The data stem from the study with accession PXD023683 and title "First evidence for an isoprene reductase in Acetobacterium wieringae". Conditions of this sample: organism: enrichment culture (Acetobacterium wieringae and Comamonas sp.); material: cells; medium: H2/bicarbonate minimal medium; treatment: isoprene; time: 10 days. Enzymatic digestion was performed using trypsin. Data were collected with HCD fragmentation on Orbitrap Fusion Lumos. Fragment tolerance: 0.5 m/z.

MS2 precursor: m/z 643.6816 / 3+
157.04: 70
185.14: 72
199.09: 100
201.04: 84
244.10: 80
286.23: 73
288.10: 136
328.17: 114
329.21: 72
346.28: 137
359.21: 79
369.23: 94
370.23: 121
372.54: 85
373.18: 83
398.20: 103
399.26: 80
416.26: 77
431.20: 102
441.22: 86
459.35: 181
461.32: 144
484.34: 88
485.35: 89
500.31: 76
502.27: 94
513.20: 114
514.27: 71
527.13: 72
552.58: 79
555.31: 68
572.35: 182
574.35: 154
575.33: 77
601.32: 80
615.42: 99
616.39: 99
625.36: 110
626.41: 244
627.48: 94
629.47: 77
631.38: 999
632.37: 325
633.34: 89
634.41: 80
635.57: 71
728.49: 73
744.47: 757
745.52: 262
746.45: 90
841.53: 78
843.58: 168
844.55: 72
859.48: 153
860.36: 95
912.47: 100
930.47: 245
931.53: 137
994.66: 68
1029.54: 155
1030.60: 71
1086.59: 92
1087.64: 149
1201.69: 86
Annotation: y3 +QAK (346.28) | y4 +D (461.32) | y5 +L (574.35) | y6 +G (631.38) | y7 +I (744.47) | y8 +V (843.58) | y10 +DA (1029.54) | y12 +GD (1201.69) | y12++ (601.32) | b2 +GV (157.04) | b5 +PTF (502.27) | b6 +I (615.42) | b7 +I (728.49) | b11 (1086.59) | y3-H2O (328.17) | b5-H2O (484.34) | y5 iso1 (575.33) | y6 iso1 (632.37) | y7 iso1 (745.52) | y8 iso1 (844.55) | y10 iso1 (1030.60)
Peptide matches:
1) GVPTFIIGDDAVIGLDQAK [99%]
PTMs: none
Mass error: -1.3 ppm
Neutral mass: 1928.023 Da
Residues the ladder does not order: G1-V2, P3-F5, G8-D9, D10-A11, Q17-K19